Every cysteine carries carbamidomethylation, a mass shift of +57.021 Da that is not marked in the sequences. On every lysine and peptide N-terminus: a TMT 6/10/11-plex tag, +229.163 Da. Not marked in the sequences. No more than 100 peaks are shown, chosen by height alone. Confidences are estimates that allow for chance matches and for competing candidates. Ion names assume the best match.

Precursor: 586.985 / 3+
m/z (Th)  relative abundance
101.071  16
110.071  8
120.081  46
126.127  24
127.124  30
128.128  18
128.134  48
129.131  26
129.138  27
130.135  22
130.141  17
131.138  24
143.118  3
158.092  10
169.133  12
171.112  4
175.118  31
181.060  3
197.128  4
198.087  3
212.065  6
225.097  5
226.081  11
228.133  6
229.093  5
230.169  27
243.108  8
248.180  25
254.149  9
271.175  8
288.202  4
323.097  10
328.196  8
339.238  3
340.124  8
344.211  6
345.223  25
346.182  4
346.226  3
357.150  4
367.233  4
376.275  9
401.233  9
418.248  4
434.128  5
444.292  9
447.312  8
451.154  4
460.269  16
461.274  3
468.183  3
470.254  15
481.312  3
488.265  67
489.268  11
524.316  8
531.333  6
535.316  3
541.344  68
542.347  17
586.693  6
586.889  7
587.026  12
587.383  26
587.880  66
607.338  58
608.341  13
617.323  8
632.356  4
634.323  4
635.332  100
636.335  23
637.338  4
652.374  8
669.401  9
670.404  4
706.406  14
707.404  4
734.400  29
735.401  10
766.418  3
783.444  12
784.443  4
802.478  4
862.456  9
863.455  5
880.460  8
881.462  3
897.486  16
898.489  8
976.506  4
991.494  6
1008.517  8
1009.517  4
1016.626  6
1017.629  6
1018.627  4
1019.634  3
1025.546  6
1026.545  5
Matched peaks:
mz,ion
175.118,y1
288.202,y2
345.223,y3
444.292,y4
541.344,y5
271.175,y5(2+)
669.401,y6
783.444,y7
897.486,y8
1025.546,y9
344.211,b2
401.233,b3
488.265,b4
635.332,b5
734.400,b6
862.456,b7
976.506,b8
158.092,y1-17
328.196,y3-17
524.316,y5-17
652.374,y6-17
766.418,y7-17
880.460,y8-17
1008.517,y9-17
470.254,b4-18
617.323,b5-18
460.269,a4
607.338,a5
706.406,a6
143.118,internal GL-28
169.133,internal PV-28
171.112,internal GL
197.128,internal PV
228.133,internal VQ
229.093,internal NN
243.108,internal QN
254.149,internal PVG
357.150,internal QNN
367.233,internal PVGL
101.071,imm Q
120.081,imm F
230.169,intact tag
126.127,tag reporter
127.124,tag reporter
128.128,tag reporter
128.134,tag reporter
129.131,tag reporter
129.138,tag reporter
130.135,tag reporter
130.141,tag reporter
131.138,tag reporter
346.226,y3+i
461.274,a4+i
489.268,b4+i
542.347,y5+i
608.341,a5+i
636.335,b5+i
637.338,b5+2i
670.404,y6+i
707.404,a6+i
735.401,b6+i
784.443,y7+i
863.455,b7+i
881.462,y8-17+i
898.489,y8+i
1009.517,y9-17+i
1026.545,y9+i
Potential peptides:
  GGGSFVQNNQPVGLR (0.99)
Molecular formula: C73[13C]4H124N23[15N]O23 | Calculated monoisotopic mass: 1757.9376 Da | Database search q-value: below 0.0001 | Source protein: Kinesin-1 heavy chain (Kif5b, Q61768) | Residues: 942-956 | Observed mass: 1757.933 Da | Order not fixed by the main ion series: G1-G2

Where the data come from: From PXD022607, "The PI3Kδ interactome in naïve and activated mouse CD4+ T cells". Source species: Mus musculus. Sample conditions: material: CD4+ T cell blasts; extract: streptavidin affinity purification; mixed: p110δ-AviTag vs control pull-down, unstimulated vs TCR-stimulated. Cleavage enzyme: trypsin. Mass spectrometer: Q Exactive Plus. Fragmentation method: HCD.